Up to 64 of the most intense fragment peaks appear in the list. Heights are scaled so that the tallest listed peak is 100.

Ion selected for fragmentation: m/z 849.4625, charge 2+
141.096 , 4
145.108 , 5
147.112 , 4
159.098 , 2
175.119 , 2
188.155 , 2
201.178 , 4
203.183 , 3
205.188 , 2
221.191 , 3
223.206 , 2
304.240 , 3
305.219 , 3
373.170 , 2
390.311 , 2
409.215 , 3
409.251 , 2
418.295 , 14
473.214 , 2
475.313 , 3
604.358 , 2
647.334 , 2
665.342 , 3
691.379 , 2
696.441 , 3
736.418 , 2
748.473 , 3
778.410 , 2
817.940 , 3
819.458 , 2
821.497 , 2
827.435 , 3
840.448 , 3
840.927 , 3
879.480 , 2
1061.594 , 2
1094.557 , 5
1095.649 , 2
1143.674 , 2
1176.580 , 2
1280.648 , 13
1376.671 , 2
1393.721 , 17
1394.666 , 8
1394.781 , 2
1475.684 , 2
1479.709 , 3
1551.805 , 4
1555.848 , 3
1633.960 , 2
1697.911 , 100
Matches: {"[iTRAQ8plex]-LGESQTLQQFSR": 0.99}
Molecular formula: C66[13C]7H120N21[15N]O24 | Calculated mass: 1696.9051 Da | Mass error: +3.1 ppm | Taxon: Homo sapiens
Assigned peaks: 175.119 (y1), 409.215 (y3), 665.342 (y5), 778.410 (y6), 879.480 (y7), 1094.557 (y9), 1280.648 (y11), 418.295 (b1), 475.313 (b2), 604.358 (b3), 691.379 (b4), 819.458 (b5), 647.334 (y5-H2O), 840.448 (parent-H2O++), 1697.911 (parent)

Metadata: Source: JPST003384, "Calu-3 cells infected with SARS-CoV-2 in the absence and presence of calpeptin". The sample was taken from Homo sapiens. Experimental condition: strain: Calu-3; material: cells. The digesting enzyme was trypsin. Spectra were acquired on TripleTOF 5600.